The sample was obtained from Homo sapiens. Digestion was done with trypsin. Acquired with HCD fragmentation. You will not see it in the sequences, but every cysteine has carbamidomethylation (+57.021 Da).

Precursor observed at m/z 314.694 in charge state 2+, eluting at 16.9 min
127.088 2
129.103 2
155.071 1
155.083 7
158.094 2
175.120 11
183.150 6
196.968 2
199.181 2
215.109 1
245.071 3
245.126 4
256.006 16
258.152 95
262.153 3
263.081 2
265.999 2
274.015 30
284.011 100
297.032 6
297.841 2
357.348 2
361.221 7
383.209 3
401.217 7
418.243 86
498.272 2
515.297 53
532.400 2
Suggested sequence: LPGVSR
Conf.: almost certain, 99%
Monoisotopic mass: 627.3704 Da
Explained intensity: 62%
Neutral mass: 627.373 Da
Peak labels:
127.088	internal-PG-CO
155.083	internal-PG
158.094	y1-NH3
175.120	y1
183.150	a2
245.126	y2-NH3
258.152	y5++
262.153	y2
361.221	y3
401.217	y4-NH3
418.243	y4
498.272	y5-NH3
515.297	y5